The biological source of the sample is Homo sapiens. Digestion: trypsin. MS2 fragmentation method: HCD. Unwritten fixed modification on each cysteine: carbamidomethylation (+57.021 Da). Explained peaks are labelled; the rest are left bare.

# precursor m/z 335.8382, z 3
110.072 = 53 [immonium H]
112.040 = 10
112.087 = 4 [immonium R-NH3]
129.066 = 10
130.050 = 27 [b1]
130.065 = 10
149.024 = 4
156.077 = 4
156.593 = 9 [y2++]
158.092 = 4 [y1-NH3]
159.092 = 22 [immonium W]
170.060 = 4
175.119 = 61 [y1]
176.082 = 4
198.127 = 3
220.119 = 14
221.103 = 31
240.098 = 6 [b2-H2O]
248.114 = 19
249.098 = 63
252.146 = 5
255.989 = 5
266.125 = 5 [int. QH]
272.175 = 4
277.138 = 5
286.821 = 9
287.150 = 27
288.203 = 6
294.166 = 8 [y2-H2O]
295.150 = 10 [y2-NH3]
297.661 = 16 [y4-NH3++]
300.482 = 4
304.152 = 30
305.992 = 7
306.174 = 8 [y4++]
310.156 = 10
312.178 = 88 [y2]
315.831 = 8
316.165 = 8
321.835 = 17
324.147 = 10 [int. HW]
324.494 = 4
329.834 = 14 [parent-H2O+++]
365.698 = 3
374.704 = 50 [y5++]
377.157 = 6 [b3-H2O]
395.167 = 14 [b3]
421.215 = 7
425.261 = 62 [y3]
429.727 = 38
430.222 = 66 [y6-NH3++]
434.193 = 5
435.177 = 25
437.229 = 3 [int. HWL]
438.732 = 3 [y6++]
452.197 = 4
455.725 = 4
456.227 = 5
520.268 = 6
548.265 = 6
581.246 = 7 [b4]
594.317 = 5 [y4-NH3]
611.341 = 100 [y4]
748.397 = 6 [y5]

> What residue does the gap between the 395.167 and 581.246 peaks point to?
The spacing of 186.079 matches tryptophan (W), whose residue mass is 186.079.

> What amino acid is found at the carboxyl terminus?
Arginine (R)

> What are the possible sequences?
[+42.0106]-SQHWLHR 99%

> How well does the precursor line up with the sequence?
-1.3 ppm, based on a calculated m/z of 335.8386.

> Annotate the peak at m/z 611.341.
The identity of the m/z 611.341 peak is y4: the last 4 residues (WLHR), charge 1+.

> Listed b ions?
b1, b3 and b4.